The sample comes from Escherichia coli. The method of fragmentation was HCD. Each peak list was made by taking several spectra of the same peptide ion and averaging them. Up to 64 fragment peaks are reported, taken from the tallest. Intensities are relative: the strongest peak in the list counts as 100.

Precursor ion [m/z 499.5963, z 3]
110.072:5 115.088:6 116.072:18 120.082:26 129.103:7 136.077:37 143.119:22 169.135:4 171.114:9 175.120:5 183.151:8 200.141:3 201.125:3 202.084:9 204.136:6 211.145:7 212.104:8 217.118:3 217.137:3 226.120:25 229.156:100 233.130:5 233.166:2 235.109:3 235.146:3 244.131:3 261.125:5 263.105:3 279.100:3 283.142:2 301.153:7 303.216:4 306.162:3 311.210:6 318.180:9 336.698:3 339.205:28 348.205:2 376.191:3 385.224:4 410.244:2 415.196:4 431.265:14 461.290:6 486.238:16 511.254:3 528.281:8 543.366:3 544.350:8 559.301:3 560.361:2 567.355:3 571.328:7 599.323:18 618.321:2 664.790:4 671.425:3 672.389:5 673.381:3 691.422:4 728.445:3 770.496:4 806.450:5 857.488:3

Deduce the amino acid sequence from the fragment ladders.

The precursor at m/z 499.5963, charge 3+, has a neutral mass of 1495.767 Da.

y series from the C-terminal end, starting value H2O + H+ (19.018):
y2 204.136: +185.118 = possibly G + K (order not shown)
y3 318.180: +114.044 = N
y4 431.265: +113.085 = L/I
y5 544.350: +113.085 = L/I
y6 691.422: +147.072 = F
y7 806.450: +115.028 = D
From the last y ion up to MH+: 690.32 = an unassigned stretch

b series, N-terminal end first, starting from the mass of a proton (1.007):
b2 202.084: +201.077 = possibly N + S (order not shown)
b3 301.153: +99.069 = V
b4 415.196: +114.043 = N
b5 528.281: +113.085 = L/I

The complement of y 806.450 lies 163.05 from b 528.281: Y

Reading, N- to C-terminus: (201.077 Da)VNLYDFLLN(185.118 Da) (unresolved stretches are given as masses). Mass does not tell L from I, so L stands for either.

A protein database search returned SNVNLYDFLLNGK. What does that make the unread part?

SN accounts for the 201.077 gap (calc. 201.075).
GK accounts for the 185.118 gap (calc. 185.116).
Total: 1495.767 Da calculated, 1495.767 Da from the precursor.

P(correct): 0.99
Explained peaks: imm F = 120.082, y1-H2O = 129.103, imm Y = 136.077, b2 = 202.084, y2 = 204.136, b3-H2O = 283.142, b3 = 301.153, y3 = 318.180, int DFL = 376.191, b4 = 415.196, y4 = 431.265, b5-NH3 = 511.254, b5 = 528.281, y5 = 544.350, y6 = 691.422, y7 = 806.450